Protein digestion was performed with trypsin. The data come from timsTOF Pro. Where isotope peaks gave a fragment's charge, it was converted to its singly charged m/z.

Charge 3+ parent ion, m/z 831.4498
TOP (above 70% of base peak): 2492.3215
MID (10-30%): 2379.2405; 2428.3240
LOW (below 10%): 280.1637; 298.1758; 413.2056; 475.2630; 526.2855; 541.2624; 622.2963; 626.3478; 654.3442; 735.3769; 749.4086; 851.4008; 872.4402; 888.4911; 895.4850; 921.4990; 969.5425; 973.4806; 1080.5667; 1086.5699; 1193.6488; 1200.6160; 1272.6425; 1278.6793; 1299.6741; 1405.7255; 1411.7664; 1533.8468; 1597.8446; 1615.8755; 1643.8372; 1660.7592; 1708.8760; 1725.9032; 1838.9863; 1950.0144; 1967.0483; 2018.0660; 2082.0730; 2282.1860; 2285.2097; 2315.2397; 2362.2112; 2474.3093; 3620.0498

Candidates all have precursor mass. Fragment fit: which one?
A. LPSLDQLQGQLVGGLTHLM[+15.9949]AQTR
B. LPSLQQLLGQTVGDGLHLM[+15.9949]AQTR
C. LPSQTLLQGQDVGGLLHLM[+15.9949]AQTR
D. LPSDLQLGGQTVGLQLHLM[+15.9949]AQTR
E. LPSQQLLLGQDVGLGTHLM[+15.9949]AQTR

(A)
Matches among the b and y ions: 22 for A, 9 for B, 8 for C, 14 for D and 12 for E.

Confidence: 99%
Fragment assignments: prec (2492.32), y22 (2379.24), y15 (1597.84), y11 (1200.62), y19 (2082.07), y16 (1725.90), y21 (2282.19), y17 (1838.99), y8 (973.48), y15-CH4SO (1533.85), b6 (654.34), b5 (526.29), y6 (735.38), y7 (872.44), y18-NH3 (1950.01), y16-NH3 (1708.88), internal PSLDQ (541.26), b19 (2018.07), y4 (475.26), y18 (1967.05), y22-CH4SO (2315.24), b8 (895.49), y5 (622.30), b3-H2O (280.16), y12 (1299.67), b3 (298.18), y22-NH3 (2362.21), b10 (1080.57), b11 (1193.65), y9 (1086.57), a6 (626.35)